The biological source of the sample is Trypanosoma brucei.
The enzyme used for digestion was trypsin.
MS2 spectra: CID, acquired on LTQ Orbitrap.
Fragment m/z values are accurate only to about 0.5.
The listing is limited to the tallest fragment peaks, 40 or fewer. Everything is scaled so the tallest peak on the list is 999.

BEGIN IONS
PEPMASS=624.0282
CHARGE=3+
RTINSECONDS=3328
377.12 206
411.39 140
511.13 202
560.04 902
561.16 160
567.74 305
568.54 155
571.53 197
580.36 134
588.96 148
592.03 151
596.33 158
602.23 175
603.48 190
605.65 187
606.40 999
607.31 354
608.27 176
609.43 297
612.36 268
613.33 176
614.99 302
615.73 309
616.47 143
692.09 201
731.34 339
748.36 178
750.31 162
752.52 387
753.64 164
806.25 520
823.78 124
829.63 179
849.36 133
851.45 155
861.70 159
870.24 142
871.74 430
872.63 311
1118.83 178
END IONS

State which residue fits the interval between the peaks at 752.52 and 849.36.
Peak-to-peak difference 96.84; matches proline (P), residue mass 97.05.

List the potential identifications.
KGLKPDIPGLDTFLDKL (0.99)

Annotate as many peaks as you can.
377.12 is b7++ | 511.13 is y9++ | 560.04 is y10++ | 567.74 is b11++ | 609.43 is b12-H2O++ | 616.47 is y11++ | 692.09 is b13++ | 748.36 is b14++ | 752.52 is b7+ | 753.64 is b7+ 13C | 806.25 is b15++ | 849.36 is b8+ | 851.45 is y7+ | 870.24 is b16++ | 871.74 is y16++

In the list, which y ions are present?
y7, y9, y10, y11 and y16.

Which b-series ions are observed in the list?
b7, b8, b11, b13, b14, b15 and b16.